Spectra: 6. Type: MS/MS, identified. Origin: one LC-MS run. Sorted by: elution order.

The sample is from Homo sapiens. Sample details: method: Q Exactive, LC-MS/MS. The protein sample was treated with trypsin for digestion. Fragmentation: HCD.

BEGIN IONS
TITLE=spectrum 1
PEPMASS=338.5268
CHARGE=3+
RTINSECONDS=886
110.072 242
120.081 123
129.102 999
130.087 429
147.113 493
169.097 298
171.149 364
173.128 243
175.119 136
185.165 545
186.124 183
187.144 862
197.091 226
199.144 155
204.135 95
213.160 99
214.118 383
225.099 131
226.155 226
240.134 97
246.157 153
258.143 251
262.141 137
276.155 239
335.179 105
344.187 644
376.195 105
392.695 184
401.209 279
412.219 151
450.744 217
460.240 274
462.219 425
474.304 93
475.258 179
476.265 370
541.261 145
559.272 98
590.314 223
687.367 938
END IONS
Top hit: IVNPKGEEK
Match probability: 99%
Other possibilities: -
Share of listed intensity explained: 62%; Bonds covered: 7 of 8; Source protein: Proteasome activator complex subunit 2 (PSME2, Q9UL46); Observed mass: 1012.559 Da; Stretches of unproven order: G6-E7
Annotated peaks:
129.102 y1-H2O
130.087 y1-NH3
147.113 y1
185.165 a2
186.124 int. KG
213.160 b2
214.118 int. VN
226.155 int. PK
258.143 y2-H2O
276.155 y2
335.179 y6-H2O^2+
344.187 y6^2+
392.695 y7-NH3^2+
401.209 y7^2+
412.219 int. PKGE
450.744 y8^2+
462.219 y4
541.261 int. PKGEE
590.314 y5
687.367 y6

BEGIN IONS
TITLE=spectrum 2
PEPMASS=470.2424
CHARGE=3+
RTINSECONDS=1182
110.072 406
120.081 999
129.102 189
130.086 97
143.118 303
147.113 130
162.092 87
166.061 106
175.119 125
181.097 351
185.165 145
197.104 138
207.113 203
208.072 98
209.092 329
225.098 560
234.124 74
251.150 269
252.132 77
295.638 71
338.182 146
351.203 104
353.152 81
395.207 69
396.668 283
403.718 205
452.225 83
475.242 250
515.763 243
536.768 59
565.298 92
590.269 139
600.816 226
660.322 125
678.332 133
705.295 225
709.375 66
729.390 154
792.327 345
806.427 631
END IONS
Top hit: [Gln->pyro-Glu]-QPAVSHPGHRPDK
Match probability: 99%
Other possibilities: -
Share of listed intensity explained: 38%; Bonds covered: 6 of 12; Source protein: Tight junction protein 1 (TJP1, Q07157); Observed mass: 1407.705 Da; Stretches of unproven order: Q1-P2, S5-H6, G8-D12
Annotated peaks:
110.072 imm(H)
129.102 y1-H2O
130.086 y1-NH3
147.113 y1
181.097 a2
209.092 b2
252.132 a3
395.207 y7-NH3^2+
403.718 y7^2+
515.763 y9^2+
565.298 y10^2+
600.816 y11^2+
660.322 int. PGHRPD
709.375 y6
806.427 y7

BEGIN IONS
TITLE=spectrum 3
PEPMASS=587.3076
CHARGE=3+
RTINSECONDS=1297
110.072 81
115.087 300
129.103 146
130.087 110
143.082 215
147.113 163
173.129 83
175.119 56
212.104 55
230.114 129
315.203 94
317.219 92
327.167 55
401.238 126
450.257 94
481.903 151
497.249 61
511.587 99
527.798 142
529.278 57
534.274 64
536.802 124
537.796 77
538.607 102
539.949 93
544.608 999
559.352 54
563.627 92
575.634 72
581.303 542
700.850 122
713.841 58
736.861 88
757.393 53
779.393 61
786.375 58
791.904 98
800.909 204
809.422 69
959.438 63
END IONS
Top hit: AASLTEDRDRGRDAVK
Match probability: 90%
Other possibilities: -
Share of listed intensity explained: 54%; Bonds covered: 7 of 15; Source protein: Eukaryotic translation initiation factor 4 gamma 1 (EIF4G1, Q04637); Observed mass: 1758.901 Da; Stretches of unproven order: L4-D7, R8-D9, R10-D13, A14-V15
Annotated peaks:
115.087 a2
129.103 y1-H2O
130.087 y1-NH3
143.082 b2
147.113 y1
212.104 b3-H2O
230.114 b3
317.219 y3
401.238 y7^2+
527.798 y9-H2O^2+
536.802 y9^2+
539.949 y14^3+
563.627 y15^3+
581.303 parent-H2O^3+
700.850 y12-NH3^2+
713.841 b13-NH3^2+
757.393 y13-NH3^2+
800.909 y14-NH3^2+
809.422 y14^2+
959.438 b9

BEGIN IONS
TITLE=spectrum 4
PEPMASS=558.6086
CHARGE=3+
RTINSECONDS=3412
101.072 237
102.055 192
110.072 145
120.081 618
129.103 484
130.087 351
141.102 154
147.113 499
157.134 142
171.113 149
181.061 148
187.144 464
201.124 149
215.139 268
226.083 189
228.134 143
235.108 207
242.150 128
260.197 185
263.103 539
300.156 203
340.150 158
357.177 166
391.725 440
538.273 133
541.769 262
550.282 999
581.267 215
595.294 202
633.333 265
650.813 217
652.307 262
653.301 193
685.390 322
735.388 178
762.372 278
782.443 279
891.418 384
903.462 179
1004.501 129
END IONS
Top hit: QDLQNALEESERNK
Match probability: 99%
Other possibilities: -
Share of listed intensity explained: 40%; Bonds covered: 8 of 13; Source protein: Ankycorbin (RAI14, Q9P0K7); Observed mass: 1672.804 Da; Stretches of unproven order: Q1-L3, S10-N13
Annotated peaks:
101.072 a1
102.055 imm(E)
129.103 y1-H2O
130.087 y1-NH3
147.113 y1
226.083 b2-H2O
340.150 b3-NH3
357.177 b3
538.273 y9^2+
581.267 b5-H2O
595.294 y10^2+
633.333 y5
650.813 y11-NH3^2+
652.307 b6-H2O
762.372 y6
891.418 y7
1004.501 y8

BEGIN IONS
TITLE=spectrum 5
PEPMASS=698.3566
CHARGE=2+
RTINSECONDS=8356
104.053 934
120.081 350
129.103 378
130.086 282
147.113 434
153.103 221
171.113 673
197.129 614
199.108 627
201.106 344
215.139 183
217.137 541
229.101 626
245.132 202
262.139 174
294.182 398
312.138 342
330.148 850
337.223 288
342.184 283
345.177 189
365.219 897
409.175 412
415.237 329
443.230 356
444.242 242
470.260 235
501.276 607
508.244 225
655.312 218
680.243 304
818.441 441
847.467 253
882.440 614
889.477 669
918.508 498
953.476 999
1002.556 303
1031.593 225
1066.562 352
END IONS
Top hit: TPMIAGGLFVM[Oxidation]DK
Match probability: 99%
Other possibilities: -
Share of listed intensity explained: 72%; Bonds covered: 9 of 12; Source protein: Polypeptide N-acetylgalactosaminyltransferase 2 (GALNT2, Q10471); Observed mass: 1394.699 Da; Stretches of unproven order: T1-P2, G6-L8
Annotated peaks:
104.053 imm(M)
120.081 imm(F)
129.103 y1-H2O
130.086 y1-NH3
147.113 y1
171.113 a2
199.108 b2
201.106 int. PM-CO
217.137 int. MI-CO
229.101 int. PM
245.132 int. MI
262.139 y2
312.138 b3-H2O
330.148 b3
342.184 int. PMI
345.177 y3-CH4SO
409.175 y3
415.237 a4
443.230 b4
444.242 y4-CH4SO
508.244 y4
655.312 y5
818.441 y8-CH4SO
882.440 y8
889.477 y9-CH4SO
953.476 y9
1002.556 y10-CH4SO
1066.562 y10

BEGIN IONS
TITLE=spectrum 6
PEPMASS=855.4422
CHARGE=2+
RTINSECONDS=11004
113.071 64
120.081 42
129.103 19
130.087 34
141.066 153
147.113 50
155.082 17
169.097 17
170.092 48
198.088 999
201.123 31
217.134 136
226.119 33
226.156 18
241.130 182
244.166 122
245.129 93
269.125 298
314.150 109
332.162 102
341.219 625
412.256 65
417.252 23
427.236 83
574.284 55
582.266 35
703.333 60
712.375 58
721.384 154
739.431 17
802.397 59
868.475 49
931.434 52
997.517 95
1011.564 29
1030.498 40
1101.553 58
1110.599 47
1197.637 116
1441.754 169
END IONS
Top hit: [Carbamyl]-PGAPFSIEEVEVAPPK
Match probability: 99%
Other possibilities: -
Share of listed intensity explained: 92%; Bonds covered: 12 of 15; Source protein: Alcohol dehydrogenase 6 (ADH6, P28332); Observed mass: 1708.870 Da; Stretches of unproven order: P4-F5, V10-V12
Annotated peaks:
113.071 a1
120.081 imm(F)
129.103 y1-H2O
130.087 y1-NH3
141.066 b1
147.113 y1
169.097 int. AP
170.092 a2
198.088 b2
201.123 int. SI
217.134 int. PF-CO
226.119 int. GAP
226.156 y2-H2O
241.130 a3
244.166 y2
245.129 int. PF
269.125 b3
314.150 int. PFS-H2O
332.162 int. PFS
341.219 y3
412.256 y4
574.284 int. PFSIE
582.266 b6-H2O
703.333 int. PFSIEE
712.375 y13-H2O^2+
721.384 y13^2+
739.431 y7
868.475 y8
997.517 y9
1110.599 y10
1197.637 y11
1441.754 y13